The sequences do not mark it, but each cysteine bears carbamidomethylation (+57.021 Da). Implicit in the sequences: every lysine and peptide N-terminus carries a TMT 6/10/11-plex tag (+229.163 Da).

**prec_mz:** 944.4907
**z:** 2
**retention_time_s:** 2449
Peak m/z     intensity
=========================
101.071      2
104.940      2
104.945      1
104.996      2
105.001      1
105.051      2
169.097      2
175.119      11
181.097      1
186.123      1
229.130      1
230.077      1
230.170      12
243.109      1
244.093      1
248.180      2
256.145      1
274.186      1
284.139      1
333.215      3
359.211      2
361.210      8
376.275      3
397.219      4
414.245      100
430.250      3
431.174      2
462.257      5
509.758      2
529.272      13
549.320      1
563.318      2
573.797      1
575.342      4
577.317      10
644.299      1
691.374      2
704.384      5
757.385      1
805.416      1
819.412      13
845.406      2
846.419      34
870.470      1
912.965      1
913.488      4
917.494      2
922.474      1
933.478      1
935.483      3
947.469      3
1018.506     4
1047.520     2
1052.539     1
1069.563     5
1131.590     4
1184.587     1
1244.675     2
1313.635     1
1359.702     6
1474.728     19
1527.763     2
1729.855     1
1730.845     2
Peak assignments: {"y(1) +R": 175.119, "y(4) +PAA": 414.245, "y(5) +D": 529.272, "y(6) +D": 644.299, "y(7) +L": 757.385, "y(8) +L": 870.470, "y(10) +QA": 1069.563, "y(11) +D": 1184.587, "y(12) +E": 1313.635, "y(14) +TL": 1527.763, "b(1) +M": 361.210, "b(2) +T": 462.257, "b(3) +L": 575.342, "b(4) +E": 704.384, "b(5) +D": 819.412, "b(6) +Q": 947.469, "b(7) +A": 1018.506, "b(8) +L": 1131.590, "b(9) +L": 1244.675, "b(10) +D": 1359.702, "b(11) +D": 1474.728, "y(2)-NH3": 229.130, "y(4)-NH3": 397.219, "y(10)-NH3": 1052.539, "a(1)": 333.215, "precursor-H2O++": 935.483, "internal PA": 169.097, "internal DQ": 244.093, "immonium Q": 101.071, "tag ion": 230.170}
Proposed peptide: MTLEDQALLDDPAAR, 99%
Mods: only the fixed ones
Elemental formula: C77[13C]4H135N20[15N]O28S
Precursor error: +3.1 ppm
Share of listed intensity explained: 70%
Backbone bonds with an ion: 12 of 14
Observed mass: 1886.967 Da

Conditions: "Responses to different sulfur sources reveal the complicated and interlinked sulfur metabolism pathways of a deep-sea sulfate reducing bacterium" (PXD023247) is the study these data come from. Sample from Oceanidesulfovibrio marinus. Digested with trypsin. The mass spectrometer used was Q Exactive Plus, with HCD as the fragmentation method.